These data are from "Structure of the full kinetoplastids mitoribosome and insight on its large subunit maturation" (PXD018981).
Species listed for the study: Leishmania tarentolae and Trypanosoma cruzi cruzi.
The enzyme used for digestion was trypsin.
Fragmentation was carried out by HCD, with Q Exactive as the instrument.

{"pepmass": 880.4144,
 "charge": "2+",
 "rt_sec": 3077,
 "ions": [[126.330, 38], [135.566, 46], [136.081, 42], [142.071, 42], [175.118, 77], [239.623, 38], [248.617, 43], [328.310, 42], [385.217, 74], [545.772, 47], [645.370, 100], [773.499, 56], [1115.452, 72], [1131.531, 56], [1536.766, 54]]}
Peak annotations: 175.118 [y1]; 645.370 [y6]; 1131.531 [y12]; 385.217 [b3]; 1115.452 [b11]
Proposed peptide: RIDEDEGGGADAVTAQR
Est. probability: 90%
Modifications: none
Formula: C69H114N24O30
Theoretical neutral mass: 1758.8133 Da
Precursor error: +0.6 ppm
Matched intensity: 46%
Bonds covered: 4 of 16
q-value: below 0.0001
From protein: DUF4460 domain-containing protein (LtaPh_2619800, A0A640KJ79)
Protein positions: 70-86
Neutral mass: 1758.814 Da
Stretches of unproven order: R1-D3, E4-D5, E6-D11, A12-Q16